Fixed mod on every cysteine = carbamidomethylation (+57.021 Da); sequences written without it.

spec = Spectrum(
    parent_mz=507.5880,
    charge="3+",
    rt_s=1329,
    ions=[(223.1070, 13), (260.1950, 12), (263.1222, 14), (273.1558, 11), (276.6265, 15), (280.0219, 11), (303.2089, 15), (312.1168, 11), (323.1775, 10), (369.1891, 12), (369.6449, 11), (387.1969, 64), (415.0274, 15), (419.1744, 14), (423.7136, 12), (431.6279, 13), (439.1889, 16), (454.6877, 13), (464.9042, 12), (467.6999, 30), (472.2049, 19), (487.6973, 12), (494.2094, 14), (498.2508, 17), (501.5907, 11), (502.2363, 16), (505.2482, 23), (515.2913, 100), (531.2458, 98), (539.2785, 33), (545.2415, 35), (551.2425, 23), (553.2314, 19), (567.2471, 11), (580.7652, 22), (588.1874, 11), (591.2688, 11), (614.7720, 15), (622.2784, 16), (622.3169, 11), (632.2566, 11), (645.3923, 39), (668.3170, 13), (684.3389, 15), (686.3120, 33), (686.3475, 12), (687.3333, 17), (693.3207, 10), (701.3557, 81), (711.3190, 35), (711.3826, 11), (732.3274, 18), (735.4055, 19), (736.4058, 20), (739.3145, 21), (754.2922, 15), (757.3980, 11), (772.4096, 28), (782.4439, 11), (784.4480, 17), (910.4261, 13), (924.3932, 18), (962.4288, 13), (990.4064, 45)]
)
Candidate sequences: {"HVDNSWHGGVATIK": 0.99}
Modified residues: none; Calculated monoisotopic mass: 1519.7532 Da; Error: -7.2 ppm; Matched intensity: 19%; Measured neutral mass: 1519.742 Da
Fragment matches:
260.1950	y2
501.5907	prec-H2O+++
545.2415	b10++
553.2314	b5
580.7652	b11++
622.2784	b12-H2O++
645.3923	y7
711.3190	a6
739.3145	b6
782.4439	y8
990.4064	b9

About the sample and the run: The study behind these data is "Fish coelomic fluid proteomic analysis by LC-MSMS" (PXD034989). The protein sample was treated with trypsin for digestion. Analysis was carried out on timsTOF Pro.